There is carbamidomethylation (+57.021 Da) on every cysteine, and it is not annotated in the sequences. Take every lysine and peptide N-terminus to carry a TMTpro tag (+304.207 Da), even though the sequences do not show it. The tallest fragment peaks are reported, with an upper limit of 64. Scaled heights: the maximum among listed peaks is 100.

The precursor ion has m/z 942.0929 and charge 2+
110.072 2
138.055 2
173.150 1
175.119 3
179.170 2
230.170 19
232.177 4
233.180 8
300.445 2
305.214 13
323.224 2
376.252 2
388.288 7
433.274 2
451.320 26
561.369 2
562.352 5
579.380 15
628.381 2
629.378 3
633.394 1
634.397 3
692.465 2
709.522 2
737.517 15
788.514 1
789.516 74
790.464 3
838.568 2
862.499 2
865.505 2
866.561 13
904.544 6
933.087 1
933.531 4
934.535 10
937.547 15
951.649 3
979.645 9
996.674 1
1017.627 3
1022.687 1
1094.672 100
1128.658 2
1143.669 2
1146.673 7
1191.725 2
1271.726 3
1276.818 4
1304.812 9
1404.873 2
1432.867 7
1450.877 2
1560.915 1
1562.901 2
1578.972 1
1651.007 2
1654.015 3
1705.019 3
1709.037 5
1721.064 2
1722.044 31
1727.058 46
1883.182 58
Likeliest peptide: KELDPIQK (0.99)
PTMs: only the fixed ones; Chemical formula: C67[13C]21H150N14[15N]6O23; Monoisotopic mass: 1882.1709 Da; Precursor error: +0.2 ppm; Share of listed intensity explained: 65%; From protein: ATP synthase peripheral stalk subunit F6, mitochondrial (ATP5PF, P18859); Organism: Homo sapiens; Observed mass: 1882.171 Da; Cleavage: one end was not made by the enzyme
Assigned peaks: 305.214 (cleaved tag), 451.320 (y1+), 561.369 (y2-H2O+), 562.352 (y2-NH3+), 579.380 (y2+), 692.465 (y3+), 709.522 (a1+), 737.517 (b1+), 789.516 (y4+), 838.568 (a2+), 866.561 (b2+), 904.544 (y5+), 933.087 (precursor-H2O++), 951.649 (a3+), 979.645 (b3+), 1017.627 (y6+), 1094.672 (b4+), 1128.658 (y7-H2O+), 1146.673 (y7+), 1191.725 (b5+), 1276.818 (a6+), 1304.812 (b6+), 1404.873 (a7+), 1432.867 (b7+), 1883.182 (precursor+)

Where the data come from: In terms of species, the sample is from Homo sapiens. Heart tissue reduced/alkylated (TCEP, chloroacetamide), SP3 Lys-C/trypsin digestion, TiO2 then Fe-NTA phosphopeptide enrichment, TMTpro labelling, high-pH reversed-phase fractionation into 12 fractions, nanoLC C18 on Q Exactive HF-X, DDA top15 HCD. Digestion was done with trypsin. MS/MS acquired on Q Exactive HF-X. These are deconvoluted peaks, so an ion of higher charge, the precursor included, can appear at its 1+ m/z.